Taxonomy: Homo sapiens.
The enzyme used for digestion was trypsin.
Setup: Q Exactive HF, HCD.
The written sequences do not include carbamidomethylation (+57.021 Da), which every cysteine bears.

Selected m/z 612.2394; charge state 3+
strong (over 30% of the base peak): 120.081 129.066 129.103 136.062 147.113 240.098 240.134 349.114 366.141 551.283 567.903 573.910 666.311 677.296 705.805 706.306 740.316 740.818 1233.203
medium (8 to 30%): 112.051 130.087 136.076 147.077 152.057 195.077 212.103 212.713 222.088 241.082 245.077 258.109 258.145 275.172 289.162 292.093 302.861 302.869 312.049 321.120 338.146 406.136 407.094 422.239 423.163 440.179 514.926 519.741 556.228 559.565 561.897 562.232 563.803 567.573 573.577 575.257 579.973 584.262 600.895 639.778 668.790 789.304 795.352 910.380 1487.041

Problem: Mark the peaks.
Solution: {"y1": 147.11, "y2": 275.17, "y3": 422.24, "y4": 551.28, "y5": 666.31, "y6": 795.35, "y7": 910.38, "y8++": 519.74, "y9++": 584.26, "y11++": 677.30, "y12++": 705.81, "y13++": 789.30, "b2": 258.11, "y1-H2O": 129.10, "y1-NH3": 130.09, "y2-NH3": 258.15, "y9-H2O++": 575.26, "y10-H2O++": 639.78, "y13-H3PO4++": 740.32, "b2-H2O": 240.10, "b2-NH3": 241.08, "b3-H2O": 407.09, "immonium F": 120.08, "y12++ 13C": 706.31, "y13-H3PO4++ 13C": 740.82}

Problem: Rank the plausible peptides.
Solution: EQS(ph)GGEEKDEDEFQK (prob. 99%)

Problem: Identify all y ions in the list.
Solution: y1, y2, y3, y4, y5, y6, y7, y8, y9, y11, y12 and y13.

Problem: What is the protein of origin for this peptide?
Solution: Sodium channel protein type 1 subunit alpha (SCN1A, P35498), residues 508 to 522.

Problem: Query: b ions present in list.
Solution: b2.